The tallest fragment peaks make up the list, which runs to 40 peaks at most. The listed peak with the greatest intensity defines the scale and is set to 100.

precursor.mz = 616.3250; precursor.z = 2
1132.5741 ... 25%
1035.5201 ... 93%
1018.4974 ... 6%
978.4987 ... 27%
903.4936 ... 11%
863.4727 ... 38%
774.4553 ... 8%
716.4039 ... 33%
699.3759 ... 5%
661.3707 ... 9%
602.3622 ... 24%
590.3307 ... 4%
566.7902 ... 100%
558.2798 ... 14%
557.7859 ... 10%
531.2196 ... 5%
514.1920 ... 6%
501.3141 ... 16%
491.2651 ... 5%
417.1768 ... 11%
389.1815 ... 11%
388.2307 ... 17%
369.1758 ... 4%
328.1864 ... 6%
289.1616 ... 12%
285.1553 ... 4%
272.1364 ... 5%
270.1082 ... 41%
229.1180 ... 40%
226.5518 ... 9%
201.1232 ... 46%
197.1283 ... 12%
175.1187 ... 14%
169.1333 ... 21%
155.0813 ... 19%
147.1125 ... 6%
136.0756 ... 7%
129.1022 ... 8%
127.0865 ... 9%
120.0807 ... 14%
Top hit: VPGDFNTLVNR, probability 99%
Calculated mass: 1230.6357 Da
Explained intensity: 76%
Bond coverage: 10 of 10
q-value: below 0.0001
Protein: ABC-type dipeptide transport system, periplasmic component (Ferpe_1837, H9UEE5)
Protein positions: 436-446
Termini: one end was not made by the enzyme
Residues the ladder does not order: none
Ions assigned: 175.1187 -> y1; 289.1616 -> y2; 388.2307 -> y3; 501.3141 -> y4; 602.3622 -> y5; 716.4039 -> y6; 863.4727 -> y7; 978.4987 -> y8; 1035.5201 -> y9; 1132.5741 -> y10; 566.7902 -> y10 2+; 197.1283 -> b2; 369.1758 -> b4; 272.1364 -> y2-NH3; 699.3759 -> y6-NH3; 1018.4974 -> y9-NH3; 557.7859 -> y10-H2O 2+; 558.2798 -> y10-NH3 2+; 169.1333 -> a2; 127.0865 -> int(PG-CO); 155.0813 -> int(PG); 270.1082 -> int(PGD); 417.1768 -> int(PGDF); 531.2196 -> int(PGDFN); 120.0807 -> imm F

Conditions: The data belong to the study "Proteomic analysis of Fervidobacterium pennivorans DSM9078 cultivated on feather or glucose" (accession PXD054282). Species: Fervidobacterium pennivorans DSM 9078. Conditions of this sample: strain: DSM 9078; genome: CP003260. Digestion enzyme: trypsin. Acquisition instrument: Orbitrap Exploris 480.